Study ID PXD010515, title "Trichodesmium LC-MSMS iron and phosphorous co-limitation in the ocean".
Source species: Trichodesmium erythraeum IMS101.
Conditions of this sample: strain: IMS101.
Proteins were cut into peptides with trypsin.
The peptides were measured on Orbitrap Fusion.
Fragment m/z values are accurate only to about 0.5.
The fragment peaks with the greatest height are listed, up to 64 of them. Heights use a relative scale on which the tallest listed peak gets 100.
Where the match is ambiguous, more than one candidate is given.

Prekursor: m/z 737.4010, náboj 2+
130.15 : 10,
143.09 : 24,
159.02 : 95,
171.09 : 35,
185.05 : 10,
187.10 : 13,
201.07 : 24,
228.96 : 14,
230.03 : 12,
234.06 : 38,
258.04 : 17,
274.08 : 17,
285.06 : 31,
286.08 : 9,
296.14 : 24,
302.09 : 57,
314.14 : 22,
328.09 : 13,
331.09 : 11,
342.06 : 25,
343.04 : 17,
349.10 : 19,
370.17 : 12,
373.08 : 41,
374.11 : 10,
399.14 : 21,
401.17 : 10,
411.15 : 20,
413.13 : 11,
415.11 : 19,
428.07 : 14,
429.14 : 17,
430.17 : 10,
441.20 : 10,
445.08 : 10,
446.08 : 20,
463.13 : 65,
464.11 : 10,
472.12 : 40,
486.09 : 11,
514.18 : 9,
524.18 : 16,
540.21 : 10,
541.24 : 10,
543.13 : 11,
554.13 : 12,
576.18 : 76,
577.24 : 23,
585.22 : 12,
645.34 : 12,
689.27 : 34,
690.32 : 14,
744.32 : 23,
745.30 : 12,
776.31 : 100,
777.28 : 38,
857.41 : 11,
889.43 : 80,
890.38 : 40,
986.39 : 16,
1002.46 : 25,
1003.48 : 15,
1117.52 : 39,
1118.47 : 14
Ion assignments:
a2 143.09
immonium W 159.02
b2 171.09
y2 234.06
y3-H2O 331.09
y3 349.10
y4-H2O or y8^2 445.08
y4-NH3 446.08
y4 463.13
y4 isotope 464.11
b4 472.12
y5 576.18
y5 isotope 577.24
b5 585.22
y6 689.27
y6 isotope 690.32
y7 776.31
y7 isotope 777.28
y8 889.43
y8 isotope 890.38
y9 1002.46
y9 isotope 1003.48
y10 1117.52
y10 isotope 1118.47
Proposed sequence: VAWDILSIINDSK (99%)
Modified residues: none; Calculated monoisotopic mass: 1472.7875 Da; Mass error: -0.0 ppm; Bond coverage: 10 of 12; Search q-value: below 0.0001; Species: Trichodesmium erythraeum; Measured neutral mass: 1472.787 Da